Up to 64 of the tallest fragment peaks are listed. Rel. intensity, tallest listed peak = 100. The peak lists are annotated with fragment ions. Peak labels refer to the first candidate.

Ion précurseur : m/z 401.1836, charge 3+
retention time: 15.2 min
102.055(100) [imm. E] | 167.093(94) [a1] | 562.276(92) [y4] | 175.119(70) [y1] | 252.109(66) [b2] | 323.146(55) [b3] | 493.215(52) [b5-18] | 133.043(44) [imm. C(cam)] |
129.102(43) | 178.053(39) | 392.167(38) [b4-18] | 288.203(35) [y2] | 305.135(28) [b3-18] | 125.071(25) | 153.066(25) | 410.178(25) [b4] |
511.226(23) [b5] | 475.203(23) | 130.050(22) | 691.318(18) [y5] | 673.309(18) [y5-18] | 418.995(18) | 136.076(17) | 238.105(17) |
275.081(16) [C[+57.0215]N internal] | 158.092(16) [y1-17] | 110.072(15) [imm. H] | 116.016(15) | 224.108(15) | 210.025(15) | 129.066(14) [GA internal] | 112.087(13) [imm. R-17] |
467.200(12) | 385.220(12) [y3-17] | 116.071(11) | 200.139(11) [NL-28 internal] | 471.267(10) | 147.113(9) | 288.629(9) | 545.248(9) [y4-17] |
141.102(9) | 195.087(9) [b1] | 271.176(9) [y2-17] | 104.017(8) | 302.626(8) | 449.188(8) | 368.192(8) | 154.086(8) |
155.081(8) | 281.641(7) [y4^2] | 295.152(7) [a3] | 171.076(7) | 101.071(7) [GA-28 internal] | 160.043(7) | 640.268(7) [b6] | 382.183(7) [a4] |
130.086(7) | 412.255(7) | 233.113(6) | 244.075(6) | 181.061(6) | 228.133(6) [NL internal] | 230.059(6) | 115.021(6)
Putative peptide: [+57.0215]-HGASTEC[+57.0215]NLR
ID confidence: 60%
Next best: H[+57.0215]GASTEC[+57.0215]NLR (30%)
The peaks do not settle the modification site.
Observed mass: 1200.529 Da

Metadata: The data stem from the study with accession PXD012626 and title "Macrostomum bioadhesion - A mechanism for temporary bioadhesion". The sample is from Macrostomum lignano. The sample: strain: DV1; material: adhesive footprints. Digestion enzyme: trypsin. MS instrument: Q Exactive | fragmentation: HCD.